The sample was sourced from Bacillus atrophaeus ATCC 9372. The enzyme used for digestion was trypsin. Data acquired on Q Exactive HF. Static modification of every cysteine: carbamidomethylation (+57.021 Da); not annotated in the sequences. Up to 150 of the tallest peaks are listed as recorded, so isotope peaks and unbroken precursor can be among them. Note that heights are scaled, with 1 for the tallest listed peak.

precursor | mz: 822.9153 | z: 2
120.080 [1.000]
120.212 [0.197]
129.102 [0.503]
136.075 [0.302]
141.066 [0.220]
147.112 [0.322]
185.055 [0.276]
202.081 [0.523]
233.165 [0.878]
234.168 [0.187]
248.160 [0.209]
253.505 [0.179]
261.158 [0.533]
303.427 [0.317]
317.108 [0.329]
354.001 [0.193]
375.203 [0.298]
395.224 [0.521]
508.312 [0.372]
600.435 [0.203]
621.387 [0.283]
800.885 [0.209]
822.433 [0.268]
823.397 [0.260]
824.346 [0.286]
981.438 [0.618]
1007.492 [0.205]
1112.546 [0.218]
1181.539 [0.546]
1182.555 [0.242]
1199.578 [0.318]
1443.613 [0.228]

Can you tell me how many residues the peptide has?
Number of residues: 14.

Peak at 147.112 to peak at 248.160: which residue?
A residue mass of 101.048, that of threonine (T), matches the observed gap of 101.048.

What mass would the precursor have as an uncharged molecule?
1643.816 Da = 2 × (m/z − 1.00728).

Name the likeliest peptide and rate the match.
FINASSM(+15.99)QEIIFTK (99%)

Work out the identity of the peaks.
  120.080 immonium F
  129.102 y(1)-H2O
  147.112 y(1)
  233.165 a(2)
  234.168 a(2) isotope
  248.160 y(2)
  261.158 b(2)
  375.203 b(3)
  395.224 y(3)
  508.312 y(4)
  621.387 y(5)
  1112.546 y(9)
  1199.578 y(10)

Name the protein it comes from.
Cysteine desulfurase (BATR1942_14260, A0ABM5M154), residues 77 to 90.

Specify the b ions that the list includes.
b2 and b3.

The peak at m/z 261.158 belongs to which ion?
The annotation at m/z 261.158 is b(2), which stands for the first 2 residues (FI), charge 1+.